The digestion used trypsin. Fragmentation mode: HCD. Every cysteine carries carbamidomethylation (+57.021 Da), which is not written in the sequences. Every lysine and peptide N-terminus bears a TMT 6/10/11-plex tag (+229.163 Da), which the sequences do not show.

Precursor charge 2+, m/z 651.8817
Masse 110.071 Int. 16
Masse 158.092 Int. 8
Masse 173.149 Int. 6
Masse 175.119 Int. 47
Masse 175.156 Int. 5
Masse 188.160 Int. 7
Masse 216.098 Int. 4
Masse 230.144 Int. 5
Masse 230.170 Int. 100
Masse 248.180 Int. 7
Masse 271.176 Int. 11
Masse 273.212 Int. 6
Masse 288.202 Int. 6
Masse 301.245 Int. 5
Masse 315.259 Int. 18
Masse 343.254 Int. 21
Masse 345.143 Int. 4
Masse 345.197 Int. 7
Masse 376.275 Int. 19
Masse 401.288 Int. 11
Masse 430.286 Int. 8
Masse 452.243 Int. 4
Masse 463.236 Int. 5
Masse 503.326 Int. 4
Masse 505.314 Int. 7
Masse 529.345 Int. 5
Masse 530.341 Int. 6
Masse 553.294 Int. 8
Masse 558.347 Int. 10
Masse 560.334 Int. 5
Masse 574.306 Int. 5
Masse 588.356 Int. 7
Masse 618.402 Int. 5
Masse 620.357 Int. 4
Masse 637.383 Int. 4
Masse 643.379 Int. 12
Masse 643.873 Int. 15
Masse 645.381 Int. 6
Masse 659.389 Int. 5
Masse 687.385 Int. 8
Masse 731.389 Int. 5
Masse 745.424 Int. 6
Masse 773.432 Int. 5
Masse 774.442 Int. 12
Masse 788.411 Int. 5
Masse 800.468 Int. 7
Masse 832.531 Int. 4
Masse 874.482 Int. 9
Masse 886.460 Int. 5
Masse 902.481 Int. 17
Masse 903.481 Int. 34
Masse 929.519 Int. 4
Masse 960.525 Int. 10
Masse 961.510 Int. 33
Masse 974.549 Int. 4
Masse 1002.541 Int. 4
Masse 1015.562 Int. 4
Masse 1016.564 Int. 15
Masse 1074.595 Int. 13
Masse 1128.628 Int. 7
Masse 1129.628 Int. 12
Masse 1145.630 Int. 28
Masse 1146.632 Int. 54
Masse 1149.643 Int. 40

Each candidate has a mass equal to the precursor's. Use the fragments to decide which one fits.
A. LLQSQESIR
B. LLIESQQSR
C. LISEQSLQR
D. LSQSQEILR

Answer D: LSQSQEILR.

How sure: 99%
Annotation:
158.092: y1-NH3
175.119: y1
230.170: cleaved tag
271.176: y2-NH3
288.202: y2
315.259: a1
343.254: b1
345.143: int. SQE
401.288: y3
430.286: b2
530.341: a3
558.347: b3
643.379: parent-NH3++
645.381: b4
745.424: y6
773.432: b5
874.482: a6
902.481: b6
960.525: y8
1015.562: b7
1128.628: b8